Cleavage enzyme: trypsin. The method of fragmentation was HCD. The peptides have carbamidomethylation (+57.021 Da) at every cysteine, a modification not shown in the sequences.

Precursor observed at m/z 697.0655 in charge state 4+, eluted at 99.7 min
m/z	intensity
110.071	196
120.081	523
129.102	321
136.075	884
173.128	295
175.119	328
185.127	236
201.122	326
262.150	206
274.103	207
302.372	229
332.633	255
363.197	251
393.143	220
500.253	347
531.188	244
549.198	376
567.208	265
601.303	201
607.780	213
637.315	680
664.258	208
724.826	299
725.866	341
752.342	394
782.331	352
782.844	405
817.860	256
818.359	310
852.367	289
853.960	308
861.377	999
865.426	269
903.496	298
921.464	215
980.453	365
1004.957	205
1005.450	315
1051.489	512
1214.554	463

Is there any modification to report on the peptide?
Yes, record oxidation on M3.

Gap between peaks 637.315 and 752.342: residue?
Here the gap is 115.027, a match for aspartate (D) with its residue mass of 115.027.

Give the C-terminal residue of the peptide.
Arginine, i.e. R.

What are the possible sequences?
- SSM[Oxidation]ASSPISSISADSFYADIDHHTSR | 99%

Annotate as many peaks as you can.
mz,ion
110.071,immonium H
120.081,immonium F
136.075,immonium Y
173.128,internal IS-CO
175.119,y1
201.122,internal IS
262.150,y2
274.103,internal SAD
363.197,y3
393.143,b4
500.253,y4
549.198,b6-H2O
567.208,b6
607.780,y10++
637.315,y5
664.258,b7
724.826,y12++
752.342,y6
817.860,y14++
818.359,y14++ 13C
852.367,y15-H2O++
861.377,y15++
865.426,y7
980.453,y8
1004.957,y18++
1005.450,y18++ 13C
1051.489,y9
1214.554,y10

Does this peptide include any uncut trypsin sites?
None were missed.

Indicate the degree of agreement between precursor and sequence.
The m/z calculates to 697.0647, so the error is +1.1 ppm.